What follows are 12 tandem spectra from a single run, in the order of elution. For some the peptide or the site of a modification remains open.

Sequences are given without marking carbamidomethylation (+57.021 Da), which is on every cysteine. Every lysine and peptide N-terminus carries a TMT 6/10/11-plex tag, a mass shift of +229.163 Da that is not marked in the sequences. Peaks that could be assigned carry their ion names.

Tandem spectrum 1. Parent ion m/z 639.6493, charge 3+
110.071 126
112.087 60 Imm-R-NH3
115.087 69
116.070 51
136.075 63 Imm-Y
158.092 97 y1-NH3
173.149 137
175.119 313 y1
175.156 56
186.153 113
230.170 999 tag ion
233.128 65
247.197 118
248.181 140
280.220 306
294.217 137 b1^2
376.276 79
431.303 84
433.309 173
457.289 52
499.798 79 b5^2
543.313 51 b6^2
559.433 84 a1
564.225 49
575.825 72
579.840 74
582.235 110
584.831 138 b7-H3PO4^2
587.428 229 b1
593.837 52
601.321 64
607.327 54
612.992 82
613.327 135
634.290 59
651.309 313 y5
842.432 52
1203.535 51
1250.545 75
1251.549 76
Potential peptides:
#1 KPPCGST[Phospho]PYSER (0.85)
Calculated mass: 1915.9269 Da
Intensity explained: 50%
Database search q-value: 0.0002

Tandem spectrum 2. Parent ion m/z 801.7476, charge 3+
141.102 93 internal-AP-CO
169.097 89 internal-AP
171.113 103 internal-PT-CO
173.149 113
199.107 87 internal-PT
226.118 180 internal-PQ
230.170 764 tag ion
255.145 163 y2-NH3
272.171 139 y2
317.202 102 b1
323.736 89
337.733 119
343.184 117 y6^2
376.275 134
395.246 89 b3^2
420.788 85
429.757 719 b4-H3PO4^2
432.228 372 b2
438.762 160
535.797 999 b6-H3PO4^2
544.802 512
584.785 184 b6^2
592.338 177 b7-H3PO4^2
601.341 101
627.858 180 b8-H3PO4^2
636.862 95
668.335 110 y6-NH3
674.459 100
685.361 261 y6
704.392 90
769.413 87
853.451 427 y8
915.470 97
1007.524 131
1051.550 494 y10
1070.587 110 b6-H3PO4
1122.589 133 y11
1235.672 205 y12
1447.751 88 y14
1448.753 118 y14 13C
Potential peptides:
#1 SDKS[Phospho]PDLAPTPAPQSTPR (0.99)
Calculated mass: 2402.2249 Da
Intensity explained: 77%
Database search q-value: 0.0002

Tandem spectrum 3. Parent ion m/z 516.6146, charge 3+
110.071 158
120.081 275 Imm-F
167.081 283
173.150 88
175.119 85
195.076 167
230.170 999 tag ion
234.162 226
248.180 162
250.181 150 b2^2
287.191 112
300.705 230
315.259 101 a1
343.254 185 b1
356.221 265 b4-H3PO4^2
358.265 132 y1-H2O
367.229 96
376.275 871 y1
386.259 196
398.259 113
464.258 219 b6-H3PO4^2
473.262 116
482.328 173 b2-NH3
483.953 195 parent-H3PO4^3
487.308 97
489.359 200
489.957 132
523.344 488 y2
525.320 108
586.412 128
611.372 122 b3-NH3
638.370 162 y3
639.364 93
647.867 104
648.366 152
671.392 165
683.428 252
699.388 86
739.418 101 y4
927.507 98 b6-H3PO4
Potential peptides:
#1 IRET[Phospho]TDFK (0.99)
Calculated mass: 1546.8162 Da
Intensity explained: 56%
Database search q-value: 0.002

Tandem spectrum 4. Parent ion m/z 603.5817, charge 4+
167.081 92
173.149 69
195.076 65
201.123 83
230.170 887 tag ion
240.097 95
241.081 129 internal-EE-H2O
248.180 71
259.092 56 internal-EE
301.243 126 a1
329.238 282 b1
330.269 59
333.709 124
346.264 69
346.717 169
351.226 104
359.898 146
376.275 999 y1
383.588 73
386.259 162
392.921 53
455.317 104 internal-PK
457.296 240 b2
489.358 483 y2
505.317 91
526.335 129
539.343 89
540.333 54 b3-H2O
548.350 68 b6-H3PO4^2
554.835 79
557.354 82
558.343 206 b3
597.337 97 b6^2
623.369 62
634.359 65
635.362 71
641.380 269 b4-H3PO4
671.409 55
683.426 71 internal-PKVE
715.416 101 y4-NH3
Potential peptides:
#1 VQTT[Phospho]PKVEEEQDLK (0.95)
Calculated mass: 2410.2965 Da
Intensity explained: 66%
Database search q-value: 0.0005

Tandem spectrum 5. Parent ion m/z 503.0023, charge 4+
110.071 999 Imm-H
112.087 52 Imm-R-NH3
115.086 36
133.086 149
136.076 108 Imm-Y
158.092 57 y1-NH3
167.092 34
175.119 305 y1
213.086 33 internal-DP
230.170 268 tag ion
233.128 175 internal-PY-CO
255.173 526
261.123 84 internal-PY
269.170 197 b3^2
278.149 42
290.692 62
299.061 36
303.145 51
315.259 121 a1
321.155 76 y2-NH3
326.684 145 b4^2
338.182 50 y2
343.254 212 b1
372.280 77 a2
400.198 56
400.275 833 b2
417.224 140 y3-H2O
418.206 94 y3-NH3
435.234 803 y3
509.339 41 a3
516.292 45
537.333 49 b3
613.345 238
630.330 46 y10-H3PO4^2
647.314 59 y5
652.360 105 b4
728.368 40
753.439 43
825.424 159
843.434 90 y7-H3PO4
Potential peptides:
#1 LGHDPYRLT[Phospho]PDPYR (0.99)
Calculated mass: 2007.9771 Da
Intensity explained: 77%
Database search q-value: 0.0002

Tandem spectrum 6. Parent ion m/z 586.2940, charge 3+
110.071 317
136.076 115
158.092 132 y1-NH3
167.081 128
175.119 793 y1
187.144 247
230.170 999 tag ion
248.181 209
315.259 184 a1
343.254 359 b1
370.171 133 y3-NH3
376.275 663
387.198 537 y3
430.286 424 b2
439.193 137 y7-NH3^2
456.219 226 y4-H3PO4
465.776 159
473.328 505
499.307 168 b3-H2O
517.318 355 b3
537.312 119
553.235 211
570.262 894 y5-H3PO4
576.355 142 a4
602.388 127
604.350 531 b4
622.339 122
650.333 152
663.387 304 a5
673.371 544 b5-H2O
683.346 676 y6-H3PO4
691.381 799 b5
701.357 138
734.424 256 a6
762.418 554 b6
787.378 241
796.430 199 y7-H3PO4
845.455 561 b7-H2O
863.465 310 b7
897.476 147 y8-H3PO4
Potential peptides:
#1 LSSSSATLLNS[Phospho]PDR (0.99)
Calculated mass: 1755.8607 Da
Intensity explained: 75%

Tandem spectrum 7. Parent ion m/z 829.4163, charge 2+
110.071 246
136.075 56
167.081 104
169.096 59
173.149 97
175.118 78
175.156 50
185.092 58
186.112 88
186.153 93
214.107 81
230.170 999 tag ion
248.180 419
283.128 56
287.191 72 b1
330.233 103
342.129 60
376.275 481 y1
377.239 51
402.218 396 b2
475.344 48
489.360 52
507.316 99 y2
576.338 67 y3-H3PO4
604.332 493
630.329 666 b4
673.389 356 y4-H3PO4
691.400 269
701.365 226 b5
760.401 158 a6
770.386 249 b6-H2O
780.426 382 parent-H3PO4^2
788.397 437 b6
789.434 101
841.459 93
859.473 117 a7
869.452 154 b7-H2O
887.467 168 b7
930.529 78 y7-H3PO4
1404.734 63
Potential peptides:
#1 GDLDASVPS[Phospho]MK (0.99)
Calculated mass: 1656.8200 Da
Intensity explained: 64%
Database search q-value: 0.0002

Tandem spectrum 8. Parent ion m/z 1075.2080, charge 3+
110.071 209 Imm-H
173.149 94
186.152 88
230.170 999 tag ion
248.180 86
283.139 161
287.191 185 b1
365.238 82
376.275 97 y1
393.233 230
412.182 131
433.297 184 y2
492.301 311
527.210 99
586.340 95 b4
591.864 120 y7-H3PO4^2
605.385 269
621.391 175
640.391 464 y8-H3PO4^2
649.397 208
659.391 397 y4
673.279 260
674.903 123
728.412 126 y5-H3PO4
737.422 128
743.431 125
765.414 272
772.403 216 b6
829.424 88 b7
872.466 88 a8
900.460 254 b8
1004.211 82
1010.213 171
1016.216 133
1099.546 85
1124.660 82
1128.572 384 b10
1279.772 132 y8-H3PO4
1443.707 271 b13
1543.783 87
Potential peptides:
#1 GPTTGEGALDLSDVHS[Phospho]PPKS[Phospho]PEGK (0.85)
Calculated mass: 3222.5819 Da
Intensity explained: 55%

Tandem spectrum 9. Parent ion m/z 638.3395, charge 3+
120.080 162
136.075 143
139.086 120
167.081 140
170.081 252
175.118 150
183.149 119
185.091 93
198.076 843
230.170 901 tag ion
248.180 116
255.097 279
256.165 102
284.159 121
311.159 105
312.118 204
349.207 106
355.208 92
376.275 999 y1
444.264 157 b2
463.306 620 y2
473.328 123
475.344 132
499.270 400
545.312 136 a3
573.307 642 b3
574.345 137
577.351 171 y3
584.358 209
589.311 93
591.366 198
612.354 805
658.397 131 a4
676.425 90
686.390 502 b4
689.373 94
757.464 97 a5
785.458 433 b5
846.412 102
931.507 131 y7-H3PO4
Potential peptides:
#1 VDEIVVLS[Phospho]GDNSK (0.99)
Calculated mass: 1911.9960 Da
Intensity explained: 47%
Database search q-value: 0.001

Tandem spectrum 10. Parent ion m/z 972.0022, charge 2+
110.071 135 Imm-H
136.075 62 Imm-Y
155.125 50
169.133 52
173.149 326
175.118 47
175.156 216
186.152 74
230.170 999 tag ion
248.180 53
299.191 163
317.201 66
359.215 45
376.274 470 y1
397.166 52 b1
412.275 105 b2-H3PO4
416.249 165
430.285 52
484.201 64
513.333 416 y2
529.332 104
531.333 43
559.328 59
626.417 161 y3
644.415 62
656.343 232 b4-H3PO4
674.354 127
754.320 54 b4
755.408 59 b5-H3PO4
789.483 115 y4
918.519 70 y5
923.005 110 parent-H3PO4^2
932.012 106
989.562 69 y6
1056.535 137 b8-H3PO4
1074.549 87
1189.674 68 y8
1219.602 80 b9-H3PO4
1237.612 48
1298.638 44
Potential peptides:
#1 S[Phospho]LEDVTAEYIHK (0.98)
Calculated mass: 1941.9855 Da
Intensity explained: 62%
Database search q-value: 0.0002

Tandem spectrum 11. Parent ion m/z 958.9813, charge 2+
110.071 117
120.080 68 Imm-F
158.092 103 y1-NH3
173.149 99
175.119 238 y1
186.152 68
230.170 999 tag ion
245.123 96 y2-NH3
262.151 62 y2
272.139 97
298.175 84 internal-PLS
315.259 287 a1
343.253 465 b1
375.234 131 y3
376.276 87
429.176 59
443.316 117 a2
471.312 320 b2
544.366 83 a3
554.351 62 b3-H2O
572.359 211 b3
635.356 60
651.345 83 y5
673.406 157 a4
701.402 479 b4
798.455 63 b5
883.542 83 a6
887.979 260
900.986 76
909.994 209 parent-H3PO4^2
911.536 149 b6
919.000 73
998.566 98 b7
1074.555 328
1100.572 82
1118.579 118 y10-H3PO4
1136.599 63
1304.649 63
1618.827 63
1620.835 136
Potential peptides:
#1 LQTEPLSTS[Phospho]FEISR (0.65)
#2 LQTEPLST[Phospho]SFEISR (0.30)

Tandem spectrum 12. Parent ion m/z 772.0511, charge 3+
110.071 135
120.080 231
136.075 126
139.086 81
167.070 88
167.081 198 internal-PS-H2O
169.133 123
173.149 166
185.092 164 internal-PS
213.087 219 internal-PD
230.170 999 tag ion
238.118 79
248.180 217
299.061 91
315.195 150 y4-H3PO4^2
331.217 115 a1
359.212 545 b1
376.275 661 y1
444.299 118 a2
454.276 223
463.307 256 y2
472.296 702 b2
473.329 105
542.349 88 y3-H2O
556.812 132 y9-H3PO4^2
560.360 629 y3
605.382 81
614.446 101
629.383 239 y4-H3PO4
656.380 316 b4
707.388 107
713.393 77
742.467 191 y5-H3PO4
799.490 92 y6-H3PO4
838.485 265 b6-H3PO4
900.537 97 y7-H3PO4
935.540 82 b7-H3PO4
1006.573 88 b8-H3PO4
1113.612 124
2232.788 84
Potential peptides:
#1 ELPSLS[Phospho]PAPDTGLS[Phospho]PSK (0.98)
Calculated mass: 2313.1312 Da
Intensity explained: 74%

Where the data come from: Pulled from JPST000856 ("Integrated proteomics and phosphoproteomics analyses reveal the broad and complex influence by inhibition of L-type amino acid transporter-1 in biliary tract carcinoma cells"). The sample under study is from Homo sapiens. Conditions of this sample: strain: HuCCT1; material: biliary tract cancer cells; extract: IMAC phosphopeptide enrichment. The proteins underwent trypsin digestion. For these measurements the instrument was Q Exactive.